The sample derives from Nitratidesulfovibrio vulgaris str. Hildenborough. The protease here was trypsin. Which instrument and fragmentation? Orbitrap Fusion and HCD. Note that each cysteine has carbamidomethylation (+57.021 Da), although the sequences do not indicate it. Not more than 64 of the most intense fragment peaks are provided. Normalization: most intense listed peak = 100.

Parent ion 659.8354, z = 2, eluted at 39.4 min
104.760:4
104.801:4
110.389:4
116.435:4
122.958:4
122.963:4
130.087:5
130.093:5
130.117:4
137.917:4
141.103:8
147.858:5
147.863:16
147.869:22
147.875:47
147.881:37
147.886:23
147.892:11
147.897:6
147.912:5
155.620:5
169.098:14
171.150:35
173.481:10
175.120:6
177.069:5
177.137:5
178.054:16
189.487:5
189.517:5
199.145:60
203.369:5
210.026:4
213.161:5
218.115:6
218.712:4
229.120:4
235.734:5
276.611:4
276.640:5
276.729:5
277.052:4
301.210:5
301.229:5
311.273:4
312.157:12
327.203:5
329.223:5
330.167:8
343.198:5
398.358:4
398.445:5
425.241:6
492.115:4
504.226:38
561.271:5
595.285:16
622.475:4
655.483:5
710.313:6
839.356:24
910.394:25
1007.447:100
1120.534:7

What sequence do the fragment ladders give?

Precursor neutral mass is 1317.656 Da (m/z 659.8354, charge state 2+).

Start at 19.018 (water plus a proton) and follow the y series from the C-terminus:
y1 175.120: +156.102 = R
y ion 595.285: +420.165 = an open gap
y ion 710.313: +115.028 = D
y ion 839.356: +129.043 = E
y ion 910.394: +71.038 = A
y ion 1007.447: +97.053 = P
y ion 1120.534: +113.087 = L/I
MH+ minus the last y ion: 198.13 = a mass that would fit V + V

Putting the steps together: (198.13 Da)LPAED(420.165 Da)R. This is not a full sequence. L stands for leucine or isoleucine, which have the same mass.

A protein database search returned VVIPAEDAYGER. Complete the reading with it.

198.13 = VV (calculated 198.137)
420.165 = AYGE (calculated 420.164)
Peptide mass: 1317.656 Da (calculated).

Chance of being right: 0.99
Annotated peaks:
- y1, 175.120
- y5, 595.285
- y6, 710.313
- y7, 839.356
- y8, 910.394
- y9, 1007.447
- y9(2+), 504.226
- y10, 1120.534
- b2, 199.145
- a2, 171.150
- int. PA-28, 141.103
- int. PA, 169.098
- int. VI, 213.161